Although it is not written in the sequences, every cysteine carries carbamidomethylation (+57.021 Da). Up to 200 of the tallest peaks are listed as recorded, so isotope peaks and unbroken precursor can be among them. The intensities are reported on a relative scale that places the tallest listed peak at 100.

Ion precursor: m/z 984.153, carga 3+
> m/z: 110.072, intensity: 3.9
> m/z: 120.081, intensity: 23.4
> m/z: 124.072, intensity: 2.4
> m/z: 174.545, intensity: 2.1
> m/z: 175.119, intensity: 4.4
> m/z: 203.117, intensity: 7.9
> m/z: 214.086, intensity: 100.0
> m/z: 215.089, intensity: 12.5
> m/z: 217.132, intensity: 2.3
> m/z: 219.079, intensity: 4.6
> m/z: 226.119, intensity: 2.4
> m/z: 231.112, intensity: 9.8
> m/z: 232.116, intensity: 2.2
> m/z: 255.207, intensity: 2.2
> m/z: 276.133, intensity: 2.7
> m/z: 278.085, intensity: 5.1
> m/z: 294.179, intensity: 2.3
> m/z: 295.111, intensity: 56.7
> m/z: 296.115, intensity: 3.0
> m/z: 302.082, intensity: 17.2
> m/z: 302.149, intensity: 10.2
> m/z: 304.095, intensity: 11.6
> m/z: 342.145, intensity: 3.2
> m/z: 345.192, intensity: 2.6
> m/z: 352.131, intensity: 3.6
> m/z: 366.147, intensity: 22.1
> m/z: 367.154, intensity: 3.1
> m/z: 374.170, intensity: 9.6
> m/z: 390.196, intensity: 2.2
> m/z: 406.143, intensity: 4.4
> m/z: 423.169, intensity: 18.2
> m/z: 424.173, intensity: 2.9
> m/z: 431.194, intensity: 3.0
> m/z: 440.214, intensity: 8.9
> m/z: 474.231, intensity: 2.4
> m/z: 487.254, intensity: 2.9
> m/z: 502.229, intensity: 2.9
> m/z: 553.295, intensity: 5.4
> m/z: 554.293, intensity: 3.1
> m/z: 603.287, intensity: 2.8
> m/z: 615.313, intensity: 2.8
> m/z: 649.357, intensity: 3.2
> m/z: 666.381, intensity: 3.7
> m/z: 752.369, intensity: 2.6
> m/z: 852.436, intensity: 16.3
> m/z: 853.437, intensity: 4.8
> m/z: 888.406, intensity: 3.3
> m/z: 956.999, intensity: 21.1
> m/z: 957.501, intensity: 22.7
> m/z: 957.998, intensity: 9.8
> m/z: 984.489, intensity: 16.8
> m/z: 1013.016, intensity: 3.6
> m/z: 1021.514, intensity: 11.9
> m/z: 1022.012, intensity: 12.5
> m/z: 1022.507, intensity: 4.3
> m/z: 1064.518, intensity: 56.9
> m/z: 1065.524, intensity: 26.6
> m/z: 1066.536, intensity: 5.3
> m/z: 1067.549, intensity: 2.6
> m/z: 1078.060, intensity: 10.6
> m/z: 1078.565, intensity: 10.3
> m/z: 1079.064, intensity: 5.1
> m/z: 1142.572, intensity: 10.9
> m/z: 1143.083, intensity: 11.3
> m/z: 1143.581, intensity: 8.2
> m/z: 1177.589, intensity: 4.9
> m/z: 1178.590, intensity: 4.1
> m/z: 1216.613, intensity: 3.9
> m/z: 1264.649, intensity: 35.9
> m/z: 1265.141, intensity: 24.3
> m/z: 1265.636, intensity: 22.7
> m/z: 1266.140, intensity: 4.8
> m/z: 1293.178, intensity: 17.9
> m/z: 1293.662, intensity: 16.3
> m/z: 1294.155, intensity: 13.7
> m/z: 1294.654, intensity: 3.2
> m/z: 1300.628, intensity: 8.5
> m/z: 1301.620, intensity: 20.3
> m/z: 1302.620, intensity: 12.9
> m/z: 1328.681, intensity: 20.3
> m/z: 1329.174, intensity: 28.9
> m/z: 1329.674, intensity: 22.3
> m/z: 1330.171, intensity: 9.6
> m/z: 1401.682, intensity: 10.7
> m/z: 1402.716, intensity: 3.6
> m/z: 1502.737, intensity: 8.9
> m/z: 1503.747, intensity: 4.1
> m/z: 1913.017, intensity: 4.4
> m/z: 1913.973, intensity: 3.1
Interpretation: FM[Oxidation]AGPFEIEPITVTHSIPDCSGLFLR 99%
Molecular formula: C134H204N32O39S2 | Matched intensity: 60% | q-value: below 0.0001 | Neutral mass: 2949.437 Da | Order not fixed by the main ion series: F1-M2, P5-F6, P10-V13, P18-D19, C20-L25
Explained peaks: 1064.52 y9; 295.11 b2; 1264.65 y11; 1329.17 y24^2+i; 1065.52 y9+i; 120.08 imm F; 957.50 y17^2+i; 1329.67 y24^2+2i; 366.15 b3; 957.00 y17^2; 1328.68 y24^2; 423.17 b4; 852.44 y7; 1022.01 y18^2+i; 1021.51 y18^2; 1143.08 y20^2+i; 1142.57 y20^2; 1401.68 y12; 1078.06 y19^2; 1078.57 y19^2+i; 302.15 b3-CH4SO; 958.00 y17^2+2i; 231.11 b2-CH4SO; 374.17 int PFE; 1330.17 y24^2+3i; 1502.74 y13; 1143.58 y20^2+2i; 1066.54 y9+2i; 1079.06 y19^2+2i; 1177.59 y10; 853.44 y7+i; 219.08 int M[Oxidation]A; 1913.02 y17; 175.12 y1; 1022.51 y18^2+2i; 1178.59 y10+i; 1503.75 y13+i; 110.07 imm H; 1013.02 y18-NH3^2; 367.15 b3+i; 296.12 b2+i; 431.19 int GPFE; 487.25 int PFEI; 424.17 b4+i; 603.29 b6-CH4SO; 226.12 int AGP; 232.12 b2-CH4SO+i

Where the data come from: Sample source (organism): Arabidopsis thaliana. The peptides come from proteins digested with trypsin. Fragment spectra were generated by HCD and measured on Q Exactive HF.